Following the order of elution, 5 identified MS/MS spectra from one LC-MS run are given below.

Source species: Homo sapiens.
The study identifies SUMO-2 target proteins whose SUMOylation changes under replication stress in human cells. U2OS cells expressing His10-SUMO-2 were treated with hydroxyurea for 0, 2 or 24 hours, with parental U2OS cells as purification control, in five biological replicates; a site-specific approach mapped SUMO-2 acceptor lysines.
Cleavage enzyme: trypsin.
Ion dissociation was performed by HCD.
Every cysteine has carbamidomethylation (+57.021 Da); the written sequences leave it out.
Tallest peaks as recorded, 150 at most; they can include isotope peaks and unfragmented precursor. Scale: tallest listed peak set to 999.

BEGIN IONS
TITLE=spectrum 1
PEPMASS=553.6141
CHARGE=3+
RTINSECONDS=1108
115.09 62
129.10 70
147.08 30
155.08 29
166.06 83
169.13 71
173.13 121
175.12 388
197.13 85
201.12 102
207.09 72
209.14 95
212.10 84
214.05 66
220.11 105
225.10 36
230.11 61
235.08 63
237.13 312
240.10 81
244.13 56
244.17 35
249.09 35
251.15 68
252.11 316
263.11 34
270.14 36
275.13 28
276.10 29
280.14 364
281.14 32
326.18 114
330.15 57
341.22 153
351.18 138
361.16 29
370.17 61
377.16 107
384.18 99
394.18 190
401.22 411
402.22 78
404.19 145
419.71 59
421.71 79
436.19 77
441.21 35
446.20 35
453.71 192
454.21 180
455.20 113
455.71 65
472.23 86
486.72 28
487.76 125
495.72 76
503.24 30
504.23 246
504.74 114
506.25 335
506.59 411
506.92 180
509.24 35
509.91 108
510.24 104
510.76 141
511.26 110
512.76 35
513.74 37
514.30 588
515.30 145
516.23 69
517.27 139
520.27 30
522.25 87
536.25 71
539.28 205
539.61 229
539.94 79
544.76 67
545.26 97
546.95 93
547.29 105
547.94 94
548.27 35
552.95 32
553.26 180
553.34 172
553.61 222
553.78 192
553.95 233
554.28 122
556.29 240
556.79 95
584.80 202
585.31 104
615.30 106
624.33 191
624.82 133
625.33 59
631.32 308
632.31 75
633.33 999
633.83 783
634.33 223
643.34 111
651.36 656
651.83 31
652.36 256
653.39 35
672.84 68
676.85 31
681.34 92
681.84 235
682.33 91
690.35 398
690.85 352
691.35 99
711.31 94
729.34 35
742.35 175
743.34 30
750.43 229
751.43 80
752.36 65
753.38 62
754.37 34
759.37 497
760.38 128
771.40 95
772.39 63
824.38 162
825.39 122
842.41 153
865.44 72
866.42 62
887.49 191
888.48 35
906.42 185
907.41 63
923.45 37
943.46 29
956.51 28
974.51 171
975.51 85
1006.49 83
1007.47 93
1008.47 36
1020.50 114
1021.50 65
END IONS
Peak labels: 633.33 y11++ | 633.83 y11++ 13C | 651.36 y5+ | 514.30 y4+ | 401.22 y3+ | 506.59 y13+++ 13C | 690.35 y12++ | 175.12 y1+ | 280.14 b2+ | 690.85 y12++ 13C | 506.25 y13+++ | 252.11 HN internal | 237.13 HV internal | 652.36 y5+ 13C | 556.29 y9++ | 681.84 y12-NH3++ | 553.95 p+++ 13C | 750.43 y6+ | 634.33 y11++ 13C2 | 553.61 p+++ | 584.80 y10++ | 624.33 y11-H2O++ | 887.49 y7+ | 394.18 b3+ | 506.92 y13+++ 13C2 | 974.51 y8+ | 515.30 y4+ 13C | 487.76 y8++ | 554.28 p+++ 13C2 | 326.18 y5++ | 377.16 b3-NH3+ | 615.30 PGHSHV internal | 547.29 y9-H2O++ | 384.18 y3-NH3+ | 691.35 y12++ 13C2 | 209.14 HV-CO internal | 556.79 y9++ 13C | 547.94 p-NH3+++ | 681.34 y12-H2O++ | 975.51 y8+ 13C | 212.10 NP internal | 751.43 y6+ 13C | 402.22 y3+ 13C | 207.09 HS-H2O internal | 516.23 PGHSH internal | 251.15 HL internal | 115.09 a1+ | 225.10 HS internal | 548.27 p-NH3+++ 13C | 446.20 b8-H2O++ | 281.14 b2+ 13C | 155.08 PG internal | 956.51 y8-H2O+
Putative IDs:
- [Carbamyl]-VHNPGHSHVHLPER - 0.99
Modified residues: carbamylation on the N-terminus
Calculated mass: 1657.8186 Da
Explained intensity: 56%
Precursor neutral mass: 1657.820 Da
Residues the ladder does not order: P12-E13

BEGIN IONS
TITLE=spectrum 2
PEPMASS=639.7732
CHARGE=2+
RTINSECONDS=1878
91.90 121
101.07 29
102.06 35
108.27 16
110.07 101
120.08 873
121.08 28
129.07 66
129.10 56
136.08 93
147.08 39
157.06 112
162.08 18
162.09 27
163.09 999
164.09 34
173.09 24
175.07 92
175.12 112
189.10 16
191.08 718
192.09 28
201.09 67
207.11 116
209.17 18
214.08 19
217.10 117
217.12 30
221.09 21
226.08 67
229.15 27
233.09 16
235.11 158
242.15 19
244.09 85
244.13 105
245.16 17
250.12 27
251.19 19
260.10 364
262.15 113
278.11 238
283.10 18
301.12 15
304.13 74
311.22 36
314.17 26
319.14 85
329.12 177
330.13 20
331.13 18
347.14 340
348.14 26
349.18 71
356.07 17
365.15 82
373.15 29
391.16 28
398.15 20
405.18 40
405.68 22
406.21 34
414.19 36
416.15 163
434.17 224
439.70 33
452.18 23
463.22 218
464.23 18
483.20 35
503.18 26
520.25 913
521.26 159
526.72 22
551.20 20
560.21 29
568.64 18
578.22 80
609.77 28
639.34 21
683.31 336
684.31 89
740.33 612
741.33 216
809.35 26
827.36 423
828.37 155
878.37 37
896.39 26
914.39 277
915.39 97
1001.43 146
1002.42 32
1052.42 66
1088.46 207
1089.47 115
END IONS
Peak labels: 163.09 a1+ | 520.25 y6+ | 120.08 imm. F | 191.08 b1+ | 740.33 y8+ | 827.36 y9+ | 260.10 b2-H2O+ | 347.14 b3-H2O+ | 683.31 y7+ | 914.39 y10+ | 278.11 b2+ | 434.17 b4-H2O+ | 463.22 y5+ | 741.33 y8+ 13C | 1088.46 y12+ | 828.37 y9+ 13C | 1001.43 y11+ | 1089.47 y12+ 13C | 262.15 y2+ | 157.06 SS-H2O internal | 175.12 y1+ | 915.39 y10+ 13C | 136.08 imm. Y | 175.07 SS internal | 684.31 y7+ 13C | 365.15 b3+ | 578.22 b6-H2O+ | 349.18 y3+ | 405.18 y9-H2O++ | 147.08 SS-CO internal | 414.19 y9++ | 164.09 a1+ 13C | 406.21 y4+ | 1002.42 y11+ 13C | 121.08 imm. F 13C | 192.09 b1+ 13C | 250.12 a2+ | 348.14 b3-H2O+ 13C | 809.35 y9-H2O+ | 896.39 y10-H2O+ | 452.18 b4+ | 405.68 y9-H2O++ 13C | 221.09 GY internal | 464.23 y5+ 13C
Putative IDs:
- [Carbamyl]-FSSSSGYGGGSSR - 0.99
Modified residues: carbamylation on the N-terminus
Calculated mass: 1277.5273 Da
Explained intensity: 77%
Precursor neutral mass: 1277.532 Da
Residues the ladder does not order: none

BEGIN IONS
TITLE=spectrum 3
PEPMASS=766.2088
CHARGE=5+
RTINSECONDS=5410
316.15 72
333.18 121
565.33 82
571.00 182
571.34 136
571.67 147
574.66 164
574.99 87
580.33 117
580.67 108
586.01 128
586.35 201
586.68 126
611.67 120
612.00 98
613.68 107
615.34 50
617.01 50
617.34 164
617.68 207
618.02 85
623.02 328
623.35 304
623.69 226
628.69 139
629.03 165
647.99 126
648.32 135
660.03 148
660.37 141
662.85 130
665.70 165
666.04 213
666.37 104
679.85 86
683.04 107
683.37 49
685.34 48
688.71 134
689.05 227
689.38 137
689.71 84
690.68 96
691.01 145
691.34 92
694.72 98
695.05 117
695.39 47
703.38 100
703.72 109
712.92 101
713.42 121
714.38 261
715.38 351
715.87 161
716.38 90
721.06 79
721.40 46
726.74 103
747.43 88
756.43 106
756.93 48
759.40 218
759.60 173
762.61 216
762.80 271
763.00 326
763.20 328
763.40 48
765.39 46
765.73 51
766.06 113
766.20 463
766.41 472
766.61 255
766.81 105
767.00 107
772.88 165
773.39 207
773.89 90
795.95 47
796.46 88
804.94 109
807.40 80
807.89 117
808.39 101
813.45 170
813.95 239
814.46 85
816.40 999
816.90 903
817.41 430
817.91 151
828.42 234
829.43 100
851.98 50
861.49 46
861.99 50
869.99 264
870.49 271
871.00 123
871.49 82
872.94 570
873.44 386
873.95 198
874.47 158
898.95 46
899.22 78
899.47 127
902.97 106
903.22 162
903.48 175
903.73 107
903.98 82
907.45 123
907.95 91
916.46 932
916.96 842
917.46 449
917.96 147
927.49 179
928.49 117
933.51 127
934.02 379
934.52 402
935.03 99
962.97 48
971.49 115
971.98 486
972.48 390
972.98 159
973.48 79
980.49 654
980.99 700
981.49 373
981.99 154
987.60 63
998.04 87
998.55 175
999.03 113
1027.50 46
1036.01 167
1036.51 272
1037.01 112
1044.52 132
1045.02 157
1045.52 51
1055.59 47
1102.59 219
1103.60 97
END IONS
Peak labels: 816.40 y15++ | 916.46 y17++ | 816.90 y15++ 13C | 916.96 y17++ 13C | 980.99 y18++ 13C | 980.49 y18++ | 872.94 y16++ | 971.98 y18-NH3++ | 917.46 y17++ 13C2 | 817.41 y15++ 13C2 | 934.52 b16++ 13C | 972.48 y18-NH3++ 13C | 873.44 y16++ 13C | 934.02 b16++ | 981.49 y18++ 13C2 | 715.38 y13++ | 763.20 p-NH3^5 13C3 | 623.02 b16+++ | 763.00 p-NH3^5 13C2 | 623.35 b16+++ 13C | 1036.51 y19-NH3++ 13C | 870.49 b15++ 13C | 762.80 p-NH3^5 13C | 869.99 b15++ | 714.38 b6+ | 813.95 b14++ 13C | 828.42 b7+ | 623.69 b16+++ 13C2 | 762.61 p-NH3^5 | 666.04 b17+++ 13C | 773.39 y14++ 13C | 873.95 y16++ 13C2 | 927.49 b8+ | 998.55 b17++ 13C | 813.45 b14++ | 1036.01 y19-NH3++ | 665.70 b17+++ | 772.88 y14++ | 715.87 y13++ 13C | 972.98 y18-NH3++ 13C2 | 1045.02 y19++ 13C | 981.99 y18++ 13C3 | 817.91 y15++ 13C3 | 917.96 y17++ 13C3 | 1044.52 y19++ | 907.45 y17-H2O++ | 871.00 b15++ 13C2 | 713.42 b12++ 13C | 333.18 y3+ | 695.05 b18+++ 13C | 807.89 y15-NH3++ | 928.49 b8+ 13C | 580.33 b15+++ | 971.49 y18-H2O++ | 1037.01 y19-NH3++ 13C2 | 804.94 b14-NH3++ | 580.67 b15+++ 13C | 756.43 b13++ | 666.37 b17+++ 13C2 | 712.92 b12++ | 808.39 y15-NH3++ 13C | 829.43 b7+ 13C | 694.72 b18+++ | 907.95 y17-H2O++ 13C | 773.89 y14++ 13C2 | 716.38 y13++ 13C2 | 747.43 b13-H2O++ | 998.04 b17++ | 679.85 y12++ | 814.46 b14++ 13C2 | 871.49 b15++ 13C3 | 807.40 y15-H2O++ | 973.48 y18-NH3++ 13C3 | 316.15 y3-NH3+ | 1045.52 y19++ 13C2 | 861.99 b15-NH3++ 13C | 615.34 y11++ | 756.93 b13++ 13C | 1055.59 b9+ | 695.39 b18+++ 13C2 | 861.49 b15-NH3++
Putative IDs:
- LRSEIDNVKKQISNLQQSISDAEQRGENALKDAK picked at isotope +1 - 0.90
Modified residues: none
Calculated mass: 3824.9981 Da
Explained intensity: 68%
Precursor neutral mass: 3826.008 Da (M+1 peak)
Residues the ladder does not order: L1-D6, K10-I12, Q24-K31, D32-K34

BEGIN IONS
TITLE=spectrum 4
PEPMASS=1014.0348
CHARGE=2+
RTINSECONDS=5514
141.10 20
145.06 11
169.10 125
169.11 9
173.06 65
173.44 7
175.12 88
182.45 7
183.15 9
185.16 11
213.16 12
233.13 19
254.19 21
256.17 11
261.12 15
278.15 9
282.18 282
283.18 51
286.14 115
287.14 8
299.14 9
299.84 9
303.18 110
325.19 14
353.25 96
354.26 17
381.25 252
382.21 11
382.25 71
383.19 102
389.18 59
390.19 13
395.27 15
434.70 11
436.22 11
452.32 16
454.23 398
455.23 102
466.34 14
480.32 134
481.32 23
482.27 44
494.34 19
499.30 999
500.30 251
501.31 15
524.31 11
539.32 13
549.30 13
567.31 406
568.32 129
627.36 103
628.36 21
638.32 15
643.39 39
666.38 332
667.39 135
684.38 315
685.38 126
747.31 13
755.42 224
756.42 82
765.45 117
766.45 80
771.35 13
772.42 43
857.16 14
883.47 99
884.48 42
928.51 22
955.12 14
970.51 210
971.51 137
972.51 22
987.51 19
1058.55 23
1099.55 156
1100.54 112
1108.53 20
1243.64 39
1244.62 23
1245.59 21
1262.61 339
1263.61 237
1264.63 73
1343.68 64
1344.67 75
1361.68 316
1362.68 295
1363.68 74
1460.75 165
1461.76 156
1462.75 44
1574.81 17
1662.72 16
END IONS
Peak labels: 499.30 y4+ | 567.31 b5+ | 454.23 b4+ | 1262.61 y11+ | 666.38 b6+ | 1361.68 y12+ | 684.38 y6+ | 1362.68 y12+ 13C | 282.18 LPA internal | 381.25 PALV internal | 500.30 y4+ 13C | 1263.61 y11+ 13C | 755.42 y7+ | 970.51 y9+ | 1460.75 y13+ | 1099.55 y10+ | 1461.76 y13+ 13C | 971.51 y9+ 13C | 667.39 b6+ 13C | 480.32 PALVV internal | 568.32 b5+ 13C | 685.38 y6+ 13C | 169.10 PA internal | 765.45 b7+ | 286.14 b2+ | 303.18 y2+ | 627.36 y5+ | 455.23 b4+ 13C | 383.19 b3+ | 883.47 y8+ | 175.12 y1+ | 756.42 y7+ 13C | 766.45 b7+ 13C | 1363.68 y12+ 13C2 | 1264.63 y11+ 13C2 | 382.25 PALV internal 13C | 173.06 b1+ | 1343.68 b12+ | 283.18 LPA internal 13C | 482.27 y4-NH3+ | 1462.75 y13+ 13C2 | 884.48 y8+ 13C | 643.39 PALVVY internal | 481.32 PALVV internal 13C | 928.51 b8+ | 972.51 y9+ 13C2 | 628.36 y5+ 13C | 1245.59 y11-NH3+ | 141.10 PA-CO internal | 395.27 LPAL internal | 501.31 y4+ 13C2 | 325.19 QPV internal | 549.30 b5-H2O+ | 539.32 a5+ | 213.16 LV internal | 185.16 LV-CO internal | 436.22 b4-H2O+ | 382.21 GQPV internal | 145.06 a1+ | 287.14 b2+ 13C
Putative IDs:
- [Carbamyl]-ELPALVVYESQAGQPVQR - 0.99
Modified residues: carbamylation on the N-terminus
Calculated mass: 2026.0484 Da
Explained intensity: 90%
Precursor neutral mass: 2026.055 Da
Residues the ladder does not order: P15-V16

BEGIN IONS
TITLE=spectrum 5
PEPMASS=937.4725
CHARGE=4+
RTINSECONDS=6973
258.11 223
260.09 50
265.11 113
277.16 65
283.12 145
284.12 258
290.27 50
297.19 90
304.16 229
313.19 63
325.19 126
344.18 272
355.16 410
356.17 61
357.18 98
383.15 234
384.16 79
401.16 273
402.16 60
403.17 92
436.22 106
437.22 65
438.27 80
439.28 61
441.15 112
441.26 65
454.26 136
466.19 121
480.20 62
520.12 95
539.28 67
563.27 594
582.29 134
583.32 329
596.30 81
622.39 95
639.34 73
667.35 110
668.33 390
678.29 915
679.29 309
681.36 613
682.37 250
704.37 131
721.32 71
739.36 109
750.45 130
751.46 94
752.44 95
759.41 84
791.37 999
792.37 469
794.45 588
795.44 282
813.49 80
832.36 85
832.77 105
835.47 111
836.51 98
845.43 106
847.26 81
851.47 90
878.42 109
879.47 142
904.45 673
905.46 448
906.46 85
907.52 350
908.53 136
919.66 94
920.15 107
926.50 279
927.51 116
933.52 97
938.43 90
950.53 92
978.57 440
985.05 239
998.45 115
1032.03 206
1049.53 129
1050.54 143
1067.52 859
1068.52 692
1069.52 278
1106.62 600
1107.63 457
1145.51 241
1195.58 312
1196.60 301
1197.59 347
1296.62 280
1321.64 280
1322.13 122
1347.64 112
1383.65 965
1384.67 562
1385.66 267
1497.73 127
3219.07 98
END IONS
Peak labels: 791.37 y6+ | 1383.65 y11+ | 678.29 y5+ | 1067.52 y8+ | 1068.52 y8+ 13C | 904.45 y7+ | 681.36 b7+ | 1106.62 b11+ | 563.27 y4+ | 794.45 b8+ | 792.37 y6+ 13C | 1107.63 b11+ 13C | 905.46 y7+ 13C | 978.57 b10+ | 355.16 QEP internal | 907.52 b9+ | 1195.58 y9+ | 679.29 y5+ 13C | 1296.62 y10+ | 1069.52 y8+ 13C2 | 284.12 EPG internal | 682.37 b7+ 13C | 304.16 y2+ | 258.11 QE internal | 582.29 b6+ | 325.19 PGAV internal | 436.22 b4-H2O+ | 357.18 b3+ | 906.46 y7+ 13C2 | 438.27 PGAVL internal | 539.28 PGEALA internal | 437.22 b4-H2O+ 13C | 313.19 LAQ internal | 356.17 QEP internal 13C | 260.09 SGD internal
Putative IDs:
- VQEPGAVLLAQPGEALAEASGDFISTQYILDCVER - 0.90
Modified residues: only the fixed ones
Calculated mass: 3745.8509 Da
Explained intensity: 58%
Precursor neutral mass: 3745.861 Da
Residues the ladder does not order: V1-E3, P4-A6, P12-I24, C32-V33, E34-R35